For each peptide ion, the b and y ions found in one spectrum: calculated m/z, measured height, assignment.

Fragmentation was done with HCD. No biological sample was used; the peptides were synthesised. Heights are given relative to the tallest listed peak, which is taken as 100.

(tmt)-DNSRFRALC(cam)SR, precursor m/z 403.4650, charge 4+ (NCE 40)
175.1190 [38] [y1]
211.5945 [3] [y3++]
262.1510 [40] [y2]
268.1365 [2] [y4++]
335.8524 [12] [b6+++]
345.1971 [100] [b1]
351.6902 [24] [b4++]
355.8627 [2] [y8+++]
359.5315 [2] [b7+++]
381.7056 [12] [y6++]
384.8734 [4] [y9+++]
397.2262 [5] [b8+++]
422.1816 [90] [y3]
422.8877 [37] [y10+++]
425.2245 [11] [b5++]
450.5697 [3] [b9+++]
455.2398 [56] [y7++]
459.2401 [24] [b2]
479.5804 [6] [b10+++]
503.2750 [3] [b6++]
535.2657 [26] [y4]
546.2721 [19] [b3]
595.3356 [2] [b8++]
606.3028 [26] [y5]
702.3732 [1] [b4]
849.4417 [2] [b5]

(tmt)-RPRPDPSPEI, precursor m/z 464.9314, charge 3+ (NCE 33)
132.1019 [13] [y1]
320.2162 [1] [b3++]
358.1973 [13] [y3]
386.2713 [1] [b1]
426.2561 [100] [b5++]
445.2293 [1] [y4]
474.7825 [2] [b6++]
518.2985 [26] [b7++]
542.2820 [5] [y5]
566.8249 [1] [b8++]
631.3462 [35] [b9++]
851.5049 [2] [b5]

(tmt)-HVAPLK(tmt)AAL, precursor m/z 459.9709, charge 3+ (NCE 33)
132.1019 [8] [y1]
184.1182 [4] [b1++]
203.1390 [7] [y2]
233.6524 [33] [b2++]
269.1710 [51] [b3++]
274.1761 [1] [y3]
317.6974 [12] [b4++]
367.2291 [96] [b1]
374.2394 [3] [b5++]
421.2891 [17] [y6++]
466.2975 [51] [b2]
537.3347 [100] [b3]
552.8683 [27] [b6++]
588.3869 [15] [b7++]
623.9055 [9] [b8++]
631.4340 [20] [y4]
744.5181 [7] [y5]
841.5709 [19] [y6]

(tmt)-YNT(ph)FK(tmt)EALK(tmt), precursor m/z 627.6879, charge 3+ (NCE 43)
376.2757 [100] [y1]
393.2336 [61] [b1]
489.3598 [34] [y2]
507.2765 [44] [b2]
523.8524 [12] [y5++]
560.3969 [53] [y3]
597.3865 [25] [y6++]
689.4395 [34] [y4]
1488.8228 [7] [y8]

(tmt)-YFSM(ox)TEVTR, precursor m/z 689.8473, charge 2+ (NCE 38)
175.1190 [100] [y1]
276.1666 [16] [y2]
375.2350 [46] [y3]
393.2336 [71] [b1]
493.7342 [2] [y8++]
504.2776 [45] [y4]
540.3019 [27] [b2]
605.3253 [16] [y5]
627.3340 [30] [b3]
774.3694 [6] [b4]
839.3928 [2] [y7]
875.4171 [3] [b5]
986.4612 [2] [y8]
1004.4597 [5] [b6]

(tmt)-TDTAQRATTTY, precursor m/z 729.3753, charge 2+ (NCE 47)
182.0812 [22] [y1]
283.1288 [18] [y2]
331.2179 [19] [b1]
446.2448 [100] [b2]
451.7483 [11] [b6++]
487.2668 [2] [b7++]
547.2925 [95] [b3]
588.3145 [2] [b9++]
618.3297 [87] [b4]
712.3624 [9] [y6]
746.3882 [42] [b5]
840.4210 [5] [y7]
911.4581 [7] [y8]
1012.5058 [26] [y9]
1127.5327 [4] [y10]

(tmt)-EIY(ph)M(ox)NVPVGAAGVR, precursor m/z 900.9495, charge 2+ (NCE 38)
175.1190 [50] [y1]
274.1874 [5] [y2]
359.2128 [100] [b1]
402.2459 [14] [y4]
472.2969 [44] [b2]
473.2831 [13] [y5]
530.3045 [27] [y6]
629.3729 [5] [y7]
715.3265 [25] [b3]
726.4257 [90] [y8]
825.4941 [19] [y9]
862.3619 [4] [b4]
939.5370 [17] [y10]
976.4048 [12] [b5]
1075.4733 [14] [b6]
1086.5724 [2] [y11]
1329.6021 [3] [y12]

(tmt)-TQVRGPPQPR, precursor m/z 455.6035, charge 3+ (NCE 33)
175.1190 [15] [y1]
249.1452 [2] [y4++]
272.1717 [13] [y2]
297.6715 [17] [y5++]
326.1823 [4] [y6++]
331.2179 [6] [b1]
357.7266 [48] [b4++]
386.2374 [46] [b5++]
400.2303 [3] [y3]
404.2328 [3] [y7++]
434.7637 [17] [b6++]
453.7670 [5] [y8++]
459.2765 [39] [b2]
483.2901 [11] [b7++]
497.2831 [40] [y4]
517.7963 [7] [y9++]
547.3194 [100] [b8++]
558.3448 [12] [b3]
594.3358 [28] [y5]
595.8458 [17] [b9++]
651.3573 [42] [y6]

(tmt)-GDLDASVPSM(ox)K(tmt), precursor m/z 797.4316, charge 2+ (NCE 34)
287.1917 [14] [b1]
376.2757 [41] [y1]
402.2186 [88] [b2]
515.3027 [16] [b3]
523.3112 [3] [y2]
610.3431 [1] [y3]
630.3297 [100] [b4]
701.3668 [23] [b5]
707.3959 [36] [y4]
788.3987 [61] [b6]
806.4644 [3] [y5]
887.4672 [46] [b7]
893.4964 [3] [y6]
964.5335 [7] [y7]
984.5200 [1] [b8]
1071.5520 [3] [b9]
1192.6445 [1] [y9]

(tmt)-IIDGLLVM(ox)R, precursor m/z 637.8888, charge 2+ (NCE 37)
175.1190 [49] [y1]
322.1544 [2] [y2]
343.2543 [56] [b1]
421.2228 [1] [y3]
456.3383 [21] [b2]
571.3653 [100] [b3]
628.3867 [22] [b4]
704.4124 [19] [y6]
741.4708 [74] [b5]
819.4393 [3] [y7]
854.5549 [76] [b6]
932.5234 [7] [y8]
953.6233 [29] [b7]
1100.6587 [2] [b8]

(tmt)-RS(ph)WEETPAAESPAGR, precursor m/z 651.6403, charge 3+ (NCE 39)
175.1190 [100] [y1]
193.6393 [17] [b1++]
200.6188 [5] [y4++]
232.1404 [13] [y2]
244.1348 [5] [y5++]
277.1385 [34] [b2++]
303.1775 [10] [y3]
386.2713 [22] [b1]
400.2303 [39] [y4]
428.2196 [13] [y9++]
434.6994 [43] [b4++]
478.7434 [15] [y10++]
487.2623 [81] [y5]
499.2207 [29] [b5++]
616.3049 [38] [y6]
687.3420 [57] [y7]
758.3792 [63] [y8]
855.4319 [100] [y9]
956.4796 [20] [y10]
1085.5222 [8] [y11]

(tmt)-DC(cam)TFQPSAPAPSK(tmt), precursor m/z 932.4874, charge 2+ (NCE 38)
345.1971 [35] [b1]
376.2757 [25] [y1]
463.3078 [5] [y2]
505.2278 [17] [b2]
560.3605 [100] [y3]
606.2755 [26] [b3]
631.3976 [9] [y4]
728.4504 [61] [y5]
753.3439 [32] [b4]
760.3925 [3] [y12++]
799.4875 [13] [y6]
881.4025 [56] [b5]
886.5195 [6] [y7]
978.4553 [1] [b6]
983.5723 [37] [y8]
1065.4873 [10] [b7]
1111.6309 [1] [y9]
1136.5244 [9] [b8]
1233.5771 [1] [b9]
1258.6993 [1] [y10]
1304.6143 [3] [b10]